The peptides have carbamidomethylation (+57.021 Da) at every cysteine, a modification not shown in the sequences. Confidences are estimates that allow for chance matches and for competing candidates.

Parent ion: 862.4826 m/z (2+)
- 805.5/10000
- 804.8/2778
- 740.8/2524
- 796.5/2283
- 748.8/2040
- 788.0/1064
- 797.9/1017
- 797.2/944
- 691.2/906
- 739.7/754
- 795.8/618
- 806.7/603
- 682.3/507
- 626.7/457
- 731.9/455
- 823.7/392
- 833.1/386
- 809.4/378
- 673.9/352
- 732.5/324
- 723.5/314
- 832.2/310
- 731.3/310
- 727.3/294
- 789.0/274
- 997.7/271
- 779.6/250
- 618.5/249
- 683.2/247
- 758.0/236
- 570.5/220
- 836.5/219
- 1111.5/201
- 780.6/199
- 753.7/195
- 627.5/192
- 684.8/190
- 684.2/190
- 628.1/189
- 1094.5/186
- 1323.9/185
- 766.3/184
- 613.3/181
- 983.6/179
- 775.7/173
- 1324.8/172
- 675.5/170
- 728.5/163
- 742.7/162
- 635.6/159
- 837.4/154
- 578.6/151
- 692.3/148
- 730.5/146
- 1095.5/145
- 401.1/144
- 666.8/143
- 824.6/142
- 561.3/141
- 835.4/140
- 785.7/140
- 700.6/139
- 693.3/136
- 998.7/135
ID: DERVLNKQRNNKPL (confidence 99%)
Mods: none; Chemical formula: C72H126N26O23; Precursor error: +1.0 ppm; Bonds covered: 5 of 13; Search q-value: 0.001; From protein: Fimbrin (fim1, O59945); Residues: 168-181; Neutral mass: 1722.951 Da; Residues whose order the peaks leave open: R3-N6, K7-K12
What each peak is:
804.8 → y13 2+
740.8 → y12 2+
748.8 → b12 2+
788.0 → b13-H2O 2+
797.2 → b13 2+
723.5 → y6-H2O
727.3 → b6
997.7 → y8
728.5 → b6 iso1
998.7 → y8 iso1

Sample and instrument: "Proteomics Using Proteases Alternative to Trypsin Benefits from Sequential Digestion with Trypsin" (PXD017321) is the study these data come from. Sample species: Schizosaccharomyces pombe OY26. How were the spectra acquired? On LTQ Orbitrap Elite, using CID. The fragment scans are low resolution (about ±0.5 m/z).